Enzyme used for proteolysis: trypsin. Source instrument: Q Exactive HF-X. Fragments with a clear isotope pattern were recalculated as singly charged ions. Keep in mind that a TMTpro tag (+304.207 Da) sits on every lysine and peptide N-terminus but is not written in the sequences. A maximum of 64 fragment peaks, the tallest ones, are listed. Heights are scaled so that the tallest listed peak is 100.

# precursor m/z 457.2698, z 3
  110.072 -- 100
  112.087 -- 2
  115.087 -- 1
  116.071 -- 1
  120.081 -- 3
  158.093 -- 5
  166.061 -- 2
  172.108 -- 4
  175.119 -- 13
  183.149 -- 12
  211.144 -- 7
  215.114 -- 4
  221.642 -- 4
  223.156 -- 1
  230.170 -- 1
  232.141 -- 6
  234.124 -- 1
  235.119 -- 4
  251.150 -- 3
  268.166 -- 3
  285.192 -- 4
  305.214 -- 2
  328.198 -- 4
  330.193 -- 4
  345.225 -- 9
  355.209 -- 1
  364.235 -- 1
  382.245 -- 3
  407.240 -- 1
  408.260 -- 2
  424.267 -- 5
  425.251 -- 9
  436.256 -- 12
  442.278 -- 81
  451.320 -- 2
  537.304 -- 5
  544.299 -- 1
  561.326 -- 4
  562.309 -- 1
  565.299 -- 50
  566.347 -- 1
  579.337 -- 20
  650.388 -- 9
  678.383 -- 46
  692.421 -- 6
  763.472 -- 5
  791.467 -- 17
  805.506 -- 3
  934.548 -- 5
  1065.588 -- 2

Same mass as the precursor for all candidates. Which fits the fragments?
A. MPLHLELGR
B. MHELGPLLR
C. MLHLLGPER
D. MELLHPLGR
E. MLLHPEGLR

D fits best. Per candidate, the matched b and y ions number 5 for A, 3 for B, 3 for C, 13 for D and 4 for E.

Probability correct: 99%
Fragment ions: 110.072 (immonium H); 112.087 (immonium R-NH3); 158.093 (y1-NH3); 175.119 (y1); 183.149 (int. PL-CO); 211.144 (int. PL); 215.114 (y2-NH3); 221.642 (y4 2+); 223.156 (int. LH-CO); 232.141 (y2); 235.119 (int. HP); 251.150 (int. LH); 268.166 (int. PLG); 305.214 (cleaved tag); 328.198 (y3-NH3); 345.225 (y3); 364.235 (int. LLH); 408.260 (a1); 424.267 (y4-H2O); 425.251 (y4-NH3); 436.256 (b1); 442.278 (y4); 537.304 (a2); 562.309 (y5-NH3); 565.299 (b2); 579.337 (y5); 650.388 (a3); 678.383 (b3); 692.421 (y6); 763.472 (a4); 791.467 (b4); 805.506 (y7); 934.548 (y8)